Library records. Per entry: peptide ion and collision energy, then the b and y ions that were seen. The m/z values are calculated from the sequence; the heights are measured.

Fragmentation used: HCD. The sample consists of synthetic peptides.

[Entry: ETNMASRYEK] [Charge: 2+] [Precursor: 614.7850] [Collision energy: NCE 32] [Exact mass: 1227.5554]
(147.113,354) (y1)
(231.098,170) (b2)
(276.155,75) (y2)
(345.140,296) (b3)
(377.198,38) (y6++)
(439.219,72) (y3)
(442.718,129) (y7++)
(476.181,42) (b4)
(499.740,375) (y8++)
(547.218,20) (b5)
(550.264,456) (y9++)
(595.320,76) (y4)
(682.352,596) (y5)
(753.389,999) (y6)
(790.351,86) (b7)
(884.429,435) (y7)
(953.415,86) (b8)
(998.472,556) (y8)
(1082.457,257) (b9)

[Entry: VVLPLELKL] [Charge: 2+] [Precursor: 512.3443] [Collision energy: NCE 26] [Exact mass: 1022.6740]
(132.102,13) (y1)
(199.144,919) (b2)
(260.197,50) (y2)
(308.207,3) (y5++)
(312.228,196) (b3)
(356.734,226) (y6++)
(373.281,40) (y3)
(409.281,6) (b4)
(413.276,460) (y7++)
(446.797,4) (b8++)
(462.810,3) (y8++)
(502.324,29) (y4)
(522.365,2) (b5)
(615.408,38) (y5)
(651.408,20) (b6)
(712.460,999) (y6)
(764.492,18) (b7)
(825.544,697) (y7)
(892.587,2) (b8)
(924.613,66) (y8)

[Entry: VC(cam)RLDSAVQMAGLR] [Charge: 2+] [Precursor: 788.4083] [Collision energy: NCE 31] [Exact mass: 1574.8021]
(175.119,739) (y1)
(260.106,162) (b2)
(345.224,69) (y3)
(416.207,173) (b3)
(451.232,55) (b8++)
(515.261,77) (b9++)
(547.302,94) (y5)
(580.781,66) (b10++)
(644.318,951) (b5)
(644.810,54) (b12++)
(658.859,229) (y12++)
(675.361,218) (y6)
(731.350,60) (b6)
(774.429,167) (y7)
(802.388,88) (b7)
(845.466,110) (y8)
(901.456,178) (b8)
(932.498,999) (y9)
(1029.515,192) (b9)
(1047.525,322) (y10)
(1160.609,408) (y11)
(1231.592,60) (b11)
(1288.614,117) (b12)
(1401.698,114) (b13)

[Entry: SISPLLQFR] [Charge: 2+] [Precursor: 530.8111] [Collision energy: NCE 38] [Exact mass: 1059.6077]
(175.119,999) (y1)
(201.123,612) (b2)
(387.237,213) (y6++)
(450.246,147) (y3)
(563.330,344) (y4)
(676.414,219) (y5)
(773.467,227) (y6)
(860.499,396) (y7)

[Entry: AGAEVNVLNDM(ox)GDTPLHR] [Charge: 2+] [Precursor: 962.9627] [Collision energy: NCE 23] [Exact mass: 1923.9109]
(175.119,422) (y1)
(200.103,43) (b3)
(312.178,333) (y2)
(329.146,169) (b4)
(428.214,250) (b5)
(522.315,808) (y4)
(542.257,273) (b6)
(623.362,883) (y5)
(641.325,693) (b7)
(749.359,397) (y13++)
(754.409,384) (b8)
(795.411,242) (y7)
(798.894,405) (y14++)
(863.415,204) (y15++)
(868.452,70) (b9)
(898.933,242) (y16++)
(942.446,794) (y8)
(983.479,508) (b10)
(1057.473,403) (y9)
(1171.516,732) (y10)
(1284.600,999) (y11)
(1302.563,354) (b13)
(1383.669,210) (y12)
(1403.611,262) (b14)
(1497.711,285) (y13)
(1613.748,44) (b16)
(1750.807,62) (b17)

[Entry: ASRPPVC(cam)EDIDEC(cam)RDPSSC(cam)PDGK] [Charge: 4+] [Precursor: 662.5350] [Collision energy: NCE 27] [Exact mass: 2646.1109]
(147.113,15) (y1)
(159.076,39) (b2)
(204.134,185) (y2)
(206.619,14) (b4++)
(255.145,220) (b5++)
(288.626,7) (y5++)
(304.679,148) (b6++)
(315.178,275) (b3)
(319.161,6) (y3)
(332.142,10) (y6++)
(384.695,316) (b7++)
(412.230,78) (b4)
(416.214,179) (y4)
(424.184,43) (y8++)
(449.216,190) (b8++)
(506.729,278) (b9++)
(508.201,15) (y13+++)
(545.896,33) (y14+++)
(559.748,24) (y10++)
(563.271,144) (b10++)
(576.245,46) (y5)
(584.238,7) (y15+++)
(608.352,754) (b6)
(620.785,36) (b11++)
(627.253,15) (y16+++)
(639.764,169) (y11++)
(680.596,179) (y17+++)
(685.306,12) (b12++)
(704.285,252) (y12++)
(750.309,32) (y7)
(761.798,999) (y13++)
(768.382,154) (b7)
(778.321,105) (y20+++)
(818.341,332) (y14++)
(830.354,79) (y21+++)
(847.361,165) (y8)
(859.365,99) (y22+++)
(875.854,479) (y15++)
(897.425,64) (b8)
(900.886,33) (b15++)
(940.375,356) (y16++)
(962.388,11) (y9)
(1012.452,256) (b9)
(1020.391,236) (y17++)
(1036.444,10) (b18++)
(1125.536,13) (b10)

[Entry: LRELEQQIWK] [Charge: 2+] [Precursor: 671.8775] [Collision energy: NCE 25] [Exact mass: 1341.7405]
(147.113,256) (y1)
(270.192,48) (b2)
(333.192,740) (y2)
(385.214,22) (b6++)
(399.235,35) (b3)
(446.276,95) (y3)
(449.243,157) (b7++)
(505.785,93) (b8++)
(512.319,41) (b4)
(574.335,27) (y4)
(598.825,163) (b9++)
(641.362,169) (b5)
(702.393,98) (y5)
(769.420,100) (b6)
(831.436,25) (y6)
(897.479,323) (b7)
(944.520,22) (y7)
(1010.563,999) (b8)
(1073.563,76) (y8)
(1196.642,287) (b9)

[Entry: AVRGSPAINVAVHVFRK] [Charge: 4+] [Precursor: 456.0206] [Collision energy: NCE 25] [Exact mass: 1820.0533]
(147.113,268) (y1)
(171.113,85) (b2)
(284.664,248) (b6++)
(320.182,92) (b7++)
(343.708,115) (y5++)
(376.724,65) (b8++)
(393.243,58) (y6++)
(394.908,45) (y10+++)
(428.761,280) (y7++)
(433.746,42) (b9++)
(450.938,83) (y12+++)
(471.267,212) (b5)
(478.295,378) (y8++)
(483.280,54) (b10++)
(535.317,999) (y9++)
(568.320,47) (b6)
(591.859,330) (y10++)
(627.378,130) (y11++)
(639.357,856) (b7)
(686.410,105) (y5)
(752.441,60) (b8)
(785.478,56) (y6)
(856.515,110) (y7)

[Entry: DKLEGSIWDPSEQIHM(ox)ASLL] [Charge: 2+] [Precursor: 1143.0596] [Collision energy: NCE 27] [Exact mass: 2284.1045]
(244.129,69) (b2)
(357.213,71) (b3)
(486.256,144) (b4)
(543.277,77) (b5)
(550.291,35) (y5)
(630.309,115) (b6)
(687.349,198) (y6)
(743.393,275) (b7)
(800.433,25) (y7)
(828.409,21) (y14++)
(868.418,36) (b15++)
(928.492,30) (y8)
(929.473,212) (b8)
(941.936,134) (b16++)
(964.957,23) (y17++)
(977.454,182) (b17++)
(1020.970,161) (b18++)
(1021.499,210) (y18++)
(1044.500,999) (b9)
(1077.512,246) (b19++)
(1085.546,78) (y19++)
(1241.620,691) (y11)
(1356.646,155) (y12)
(1357.627,140) (b12)
(1542.726,109) (y13)
(1598.770,38) (b14)

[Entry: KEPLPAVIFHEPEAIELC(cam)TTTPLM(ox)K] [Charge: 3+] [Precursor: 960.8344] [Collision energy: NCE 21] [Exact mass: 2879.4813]
(147.113,114) (y1)
(258.145,259) (b2)
(294.148,89) (y2)
(468.282,354) (b4)
(504.285,859) (y4)
(566.829,139) (b10++)
(605.333,260) (y5)
(631.351,999) (b11++)
(636.372,39) (b6)
(706.380,124) (y6)
(744.398,166) (b13++)
(779.917,228) (b14++)
(807.428,203) (y7)
(810.405,481) (y14++)
(836.459,442) (b15++)
(848.524,65) (b8)
(874.926,95) (y15++)
(900.980,333) (b16++)
(943.455,803) (y16++)
(957.522,430) (b17++)
(967.459,443) (y8)
(995.592,77) (b9)
(1016.990,67) (y17++)
(1037.537,203) (b18++)
(1073.532,91) (y18++)
(1080.543,280) (y9)
(1088.061,100) (b19++)
(1132.651,113) (b10)
(1138.585,134) (b20++)
(1189.109,344) (b21++)
(1207.111,385) (y21++)
(1209.585,293) (y10)
(1261.694,206) (b11)
(1294.177,40) (b23++)
(1312.179,725) (y23++)
(1322.669,127) (y11)
(1367.695,120) (b24++)
(1376.700,112) (y24++)
(1393.707,86) (y12)
(1522.749,44) (y13)
(1619.802,291) (y14)